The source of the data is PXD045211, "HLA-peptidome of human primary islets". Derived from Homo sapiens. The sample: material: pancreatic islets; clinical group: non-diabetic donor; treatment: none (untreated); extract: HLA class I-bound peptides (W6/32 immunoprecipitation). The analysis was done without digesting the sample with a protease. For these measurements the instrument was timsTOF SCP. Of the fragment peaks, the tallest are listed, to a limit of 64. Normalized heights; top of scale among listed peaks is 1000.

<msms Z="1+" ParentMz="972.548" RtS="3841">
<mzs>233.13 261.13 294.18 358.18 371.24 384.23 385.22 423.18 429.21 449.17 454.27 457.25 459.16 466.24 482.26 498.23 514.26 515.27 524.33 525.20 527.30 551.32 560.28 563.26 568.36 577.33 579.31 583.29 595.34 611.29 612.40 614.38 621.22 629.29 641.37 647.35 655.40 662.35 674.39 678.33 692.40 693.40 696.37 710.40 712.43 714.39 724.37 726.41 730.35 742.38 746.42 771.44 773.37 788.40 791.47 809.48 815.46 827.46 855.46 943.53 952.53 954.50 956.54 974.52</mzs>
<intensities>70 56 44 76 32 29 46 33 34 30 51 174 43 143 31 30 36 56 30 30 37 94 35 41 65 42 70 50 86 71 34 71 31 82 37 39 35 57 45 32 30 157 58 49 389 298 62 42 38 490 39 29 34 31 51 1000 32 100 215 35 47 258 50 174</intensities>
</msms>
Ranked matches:
  YPPVGDLLV, 0.99
Elemental formula: C47H73N9O13
Monoisotopic mass: 971.5328 Da
Matched intensity: 61%
Protein: Laminin subunit beta-3 (LAMB3, Q13751)
Protein positions: 27-35
Organism: Homo sapiens
Precursor neutral mass: 971.541 Da
What each peak is:
809.48  y8
742.38  b7
712.43  y7
714.39  a7
855.46  b8
457.25  b4
466.24  int PPVGD
827.46  a8
595.34  int PVGDLL
629.29  b6
358.18  b3
611.29  b6-18
233.13  a2
579.31  int PPVGDL
724.37  b7-18
261.13  b2
791.47  y8-18
294.18  int PPV
514.26  b5
482.26  int PVGDL